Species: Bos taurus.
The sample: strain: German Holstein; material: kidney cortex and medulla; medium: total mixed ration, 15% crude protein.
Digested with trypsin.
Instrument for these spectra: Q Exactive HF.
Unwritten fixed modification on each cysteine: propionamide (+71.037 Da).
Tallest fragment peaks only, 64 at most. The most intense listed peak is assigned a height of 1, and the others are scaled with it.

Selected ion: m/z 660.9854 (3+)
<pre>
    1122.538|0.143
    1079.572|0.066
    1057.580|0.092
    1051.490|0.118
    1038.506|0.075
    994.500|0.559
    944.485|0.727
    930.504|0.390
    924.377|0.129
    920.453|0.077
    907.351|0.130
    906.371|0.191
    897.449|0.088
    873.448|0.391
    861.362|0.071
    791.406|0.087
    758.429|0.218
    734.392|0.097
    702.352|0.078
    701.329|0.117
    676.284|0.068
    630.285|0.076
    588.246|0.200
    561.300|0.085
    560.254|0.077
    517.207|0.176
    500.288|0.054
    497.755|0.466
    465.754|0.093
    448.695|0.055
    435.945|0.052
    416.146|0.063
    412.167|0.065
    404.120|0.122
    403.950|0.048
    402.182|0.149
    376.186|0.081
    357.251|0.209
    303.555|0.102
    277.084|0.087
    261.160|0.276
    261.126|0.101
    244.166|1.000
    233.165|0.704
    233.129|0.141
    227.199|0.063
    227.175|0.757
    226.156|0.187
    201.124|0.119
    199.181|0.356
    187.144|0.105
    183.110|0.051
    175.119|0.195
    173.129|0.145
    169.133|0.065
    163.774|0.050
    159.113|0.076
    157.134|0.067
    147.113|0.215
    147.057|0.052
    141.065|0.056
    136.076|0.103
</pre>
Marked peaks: 147.113 = y1; 199.181 = internal-LL-CO; 226.156 = y2-H2O; 227.175 = internal-LL; 233.165 = a2; 244.166 = y2; 261.160 = b2; 277.084 = internal-EM[+15.9949]; 357.251 = y3; 376.186 = b3; 402.182 = internal-CNL; 404.120 = internal-DCN; 517.207 = internal-DCNL; 676.284 = b6; 758.429 = y6; 873.448 = y7; 906.371 = b8-H2O; 907.351 = b8-NH3; 924.377 = b8; 944.485 = y8; 1057.580 = y9
Rank 1: FLDGNEM[+15.9949]TLADCNLLPK
Assignment confidence: 99%
Monoisotopic mass: 1979.9333 Da; Error: +0.6 ppm; Explained intensity: 57%; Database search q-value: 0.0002; Protein match: Chloride intracellular channel protein 4 (CLIC4, Q9XSA7); Organism: Bos taurus; Residues the ladder does not order: F1-L2, G4-E6, M7-T8, C12-L14